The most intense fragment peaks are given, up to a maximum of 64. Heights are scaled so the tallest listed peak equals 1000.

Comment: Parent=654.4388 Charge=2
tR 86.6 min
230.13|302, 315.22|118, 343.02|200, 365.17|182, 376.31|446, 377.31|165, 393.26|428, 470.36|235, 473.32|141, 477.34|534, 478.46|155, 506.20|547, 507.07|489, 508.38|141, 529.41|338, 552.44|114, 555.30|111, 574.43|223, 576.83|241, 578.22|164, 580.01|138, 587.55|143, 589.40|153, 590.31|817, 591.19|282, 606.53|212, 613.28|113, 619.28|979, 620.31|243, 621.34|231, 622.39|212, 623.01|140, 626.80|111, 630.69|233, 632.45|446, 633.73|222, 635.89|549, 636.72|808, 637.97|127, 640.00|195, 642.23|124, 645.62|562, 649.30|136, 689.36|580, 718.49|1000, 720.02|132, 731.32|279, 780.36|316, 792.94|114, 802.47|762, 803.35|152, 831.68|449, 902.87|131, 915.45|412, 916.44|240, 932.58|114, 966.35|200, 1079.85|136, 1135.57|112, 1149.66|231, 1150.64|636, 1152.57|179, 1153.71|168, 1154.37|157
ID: (tmt)-YLLVLTK(tmt)
Probability: 50%
Alternative assignments: (tmt)-YLIVITK(tmt), 50%
The I/L forms fit the peaks equally well.
Neutral mass: 1306.863 Da
Ions assigned, assuming the first: 376.31: y(1), 477.34: y(2), 590.31: y(3), 689.36: y(4), 802.47: y(5), 915.45: y(6), 393.26: b(1), 506.20: b(2), 619.28: b(3), 718.49: b(4), 831.68: b(5), 932.58: b(6), 365.17: a(1), 645.62: precursor-H2O(2+), 478.46: y(2)+i, 620.31: b(3)+i, 803.35: y(5)+i, 916.44: y(6)+i

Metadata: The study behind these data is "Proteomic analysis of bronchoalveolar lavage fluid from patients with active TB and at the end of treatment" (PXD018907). The sample was sourced from Homo sapiens. Exploratory study of the host proteome in bronchoalveolar lavage fluid supernatant from tuberculosis patients, comparing active pretreatment TB cases with clinically cured patients at the end of standard 6-month therapy (one of whom later relapsed). All ten patient samples were multiplexed in a single TMT 10-plex set and fractionated into 10 fractions before LC-MS. BALF supernatant filtered, concentrated, albumin/IgG depleted, acetone precipitated, FASP trypsin digestion, TMT 10-plex labelling, pooled, C18 StageTip high-pH fractionation (10 fractions); nanoLC C18, Orbitrap Fusion Lumos, positive DDA SPS-MS3. Conditions of this sample: material: bronchoalveolar lavage fluid supernatant; mixed groups: active TB pretreatment and end of treatment in one TMT set; extract: albumin and IgG depleted, C18 StageTip fractionated peptides; fraction: fraction 10. Proteolysis was carried out with trypsin. How were the spectra acquired? On Orbitrap Fusion Lumos, using CID. Low-resolution MS/MS; allow 0.5 m/z on fragment masses.